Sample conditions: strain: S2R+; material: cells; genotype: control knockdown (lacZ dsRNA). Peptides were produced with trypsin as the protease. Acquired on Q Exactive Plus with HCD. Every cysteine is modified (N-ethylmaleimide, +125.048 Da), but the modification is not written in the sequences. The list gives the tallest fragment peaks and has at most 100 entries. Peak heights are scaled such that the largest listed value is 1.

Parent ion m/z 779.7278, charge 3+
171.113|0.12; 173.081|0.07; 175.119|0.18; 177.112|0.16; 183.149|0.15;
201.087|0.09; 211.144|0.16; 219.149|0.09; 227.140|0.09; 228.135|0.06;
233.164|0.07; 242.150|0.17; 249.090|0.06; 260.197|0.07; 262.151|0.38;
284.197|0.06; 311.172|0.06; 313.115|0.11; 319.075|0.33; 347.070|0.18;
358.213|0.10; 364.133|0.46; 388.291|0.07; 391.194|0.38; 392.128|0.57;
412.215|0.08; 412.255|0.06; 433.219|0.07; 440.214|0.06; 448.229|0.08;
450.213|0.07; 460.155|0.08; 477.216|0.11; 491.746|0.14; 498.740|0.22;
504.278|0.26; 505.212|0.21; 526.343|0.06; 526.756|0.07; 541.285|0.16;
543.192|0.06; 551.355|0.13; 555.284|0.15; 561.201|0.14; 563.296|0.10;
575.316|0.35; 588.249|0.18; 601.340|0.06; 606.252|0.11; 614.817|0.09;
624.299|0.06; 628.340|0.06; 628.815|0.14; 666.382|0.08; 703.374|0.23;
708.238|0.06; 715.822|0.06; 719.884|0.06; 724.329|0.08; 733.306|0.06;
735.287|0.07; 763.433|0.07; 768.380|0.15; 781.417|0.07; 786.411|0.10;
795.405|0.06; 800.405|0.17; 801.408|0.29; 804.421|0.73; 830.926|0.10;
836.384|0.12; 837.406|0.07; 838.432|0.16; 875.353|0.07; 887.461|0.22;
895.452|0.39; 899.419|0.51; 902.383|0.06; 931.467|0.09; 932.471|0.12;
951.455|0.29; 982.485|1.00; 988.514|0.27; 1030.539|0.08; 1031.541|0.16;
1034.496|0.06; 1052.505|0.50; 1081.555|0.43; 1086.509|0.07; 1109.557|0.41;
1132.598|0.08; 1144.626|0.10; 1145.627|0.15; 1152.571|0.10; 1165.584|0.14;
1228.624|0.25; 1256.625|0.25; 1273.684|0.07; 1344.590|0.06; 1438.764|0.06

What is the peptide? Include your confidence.
GVAFHQQMPLFVSGGDDYKIK
Est. probability: 99%

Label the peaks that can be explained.
982.49 is y(9), 899.42 is b(8), 1081.56 is y(10), 1109.56 is b(10), 895.45 is y(8), 1228.62 is y(11), 1256.63 is b(11), 498.74 is b(9)^2, 541.29 is y(10)^2, 838.43 is y(7), 555.28 is b(10)^2, 768.38 is b(7), 491.75 is y(9)^2, 628.82 is b(11)^2, 551.36 is y(4), 358.21 is int(PLF), 614.82 is y(11)^2, 666.38 is y(5), 448.23 is y(8)^2, 781.42 is y(6), 388.29 is y(3), 450.21 is b(8)^2, 260.20 is y(2), 1438.76 is y(13), 719.88 is y(13)^2, 228.14 is b(3)